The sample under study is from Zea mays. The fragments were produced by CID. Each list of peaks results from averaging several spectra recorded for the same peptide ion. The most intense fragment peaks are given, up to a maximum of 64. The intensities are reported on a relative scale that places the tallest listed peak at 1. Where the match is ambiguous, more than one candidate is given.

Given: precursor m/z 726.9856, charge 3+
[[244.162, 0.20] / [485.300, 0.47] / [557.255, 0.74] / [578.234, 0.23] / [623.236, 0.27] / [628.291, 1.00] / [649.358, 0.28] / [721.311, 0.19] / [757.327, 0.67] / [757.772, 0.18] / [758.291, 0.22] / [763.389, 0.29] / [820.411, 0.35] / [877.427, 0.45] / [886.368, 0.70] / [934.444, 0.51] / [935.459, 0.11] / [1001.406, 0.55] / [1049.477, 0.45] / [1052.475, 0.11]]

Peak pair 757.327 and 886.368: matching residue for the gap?
The gap amounts to 129.041; the matching residue is glutamate (E) at residue mass 129.043.

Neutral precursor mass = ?
From (m/z − 1.00728) × 3 we get 2177.935 Da.

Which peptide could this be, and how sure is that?
1) KGQDGAAEEDEDGGGDYGALPK: 99%

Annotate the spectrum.
244.162,y_2
485.300,y_5
557.255,b_6
623.236,b_12^2+
628.291,b_7
721.311,p-17^3+
757.327,b_8
757.772,b_16-17^2+
763.389,y_7
820.411,y_8
877.427,y_9
886.368,b_9
934.444,y_10
935.459,y_10 isotope
1001.406,b_10
1049.477,y_11

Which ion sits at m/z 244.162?
m/z 244.162, ion y_2, the last 2 residues (PK), charge 1+.

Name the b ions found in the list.
b6, b7, b8, b9, b10 and b12.

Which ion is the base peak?
That peak, m/z 628.291, is b_7: the first 7 residues (KGQDGAA), charge 1+.

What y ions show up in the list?
y2, y5, y7, y8, y9, y10 and y11.